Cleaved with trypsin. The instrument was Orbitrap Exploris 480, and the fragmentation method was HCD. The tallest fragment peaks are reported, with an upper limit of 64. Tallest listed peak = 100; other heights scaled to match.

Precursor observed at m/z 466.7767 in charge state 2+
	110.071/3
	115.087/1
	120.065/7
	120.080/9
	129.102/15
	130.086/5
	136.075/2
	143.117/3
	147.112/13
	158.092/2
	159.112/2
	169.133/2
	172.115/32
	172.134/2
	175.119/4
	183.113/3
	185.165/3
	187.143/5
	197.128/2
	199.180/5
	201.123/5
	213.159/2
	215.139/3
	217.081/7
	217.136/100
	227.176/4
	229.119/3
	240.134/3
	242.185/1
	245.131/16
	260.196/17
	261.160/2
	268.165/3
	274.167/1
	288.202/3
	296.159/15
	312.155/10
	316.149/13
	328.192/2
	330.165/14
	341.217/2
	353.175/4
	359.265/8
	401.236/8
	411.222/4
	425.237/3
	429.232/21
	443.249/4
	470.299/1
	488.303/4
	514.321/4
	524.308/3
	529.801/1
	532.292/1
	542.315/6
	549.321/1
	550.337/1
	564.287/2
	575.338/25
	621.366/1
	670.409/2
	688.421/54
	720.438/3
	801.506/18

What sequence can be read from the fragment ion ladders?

Precursor record: m/z 466.7767 | charge 2+ | neutral mass 931.539 Da.

y ladder from the C-terminus, baseline water + proton = 19.018:
y1 147.112: +128.094 = K
y2 260.196: +113.084 = L/I
y3 359.265: +99.069 = V
y4 488.303: +129.038 = E
y5 575.338: +87.035 = S
y6 688.421: +113.083 = L/I
y7 801.506: +113.085 = L/I
Interval from the last y ion to the full peptide (MH+): 131.04 = M

Peptide: MLLSEVIK | calculated mass: 931.541 Da. Note that the steps do not separate L from I.

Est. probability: 99%
Annotation: 129.102 y1-H2O | 130.086 y1-NH3 | 147.112 y1 | 183.113 int(LS-H2O) | 185.165 int(VI-CO) | 199.180 int(LL-CO) | 201.123 int(LS) | 213.159 int(VI) | 217.081 int(SE) | 217.136 a2 | 227.176 int(LL) | 229.119 int(EV) | 242.185 y2-H2O | 245.131 b2 | 260.196 y2 | 312.155 int(LSE-H2O) | 316.149 int(SEV) | 330.165 int(LSE) | 359.265 y3 | 429.232 int(LSEV) | 443.249 int(LLSE) | 470.299 y4-H2O | 488.303 y4 | 575.338 y5 | 670.409 y6-H2O | 688.421 y6 | 801.506 y7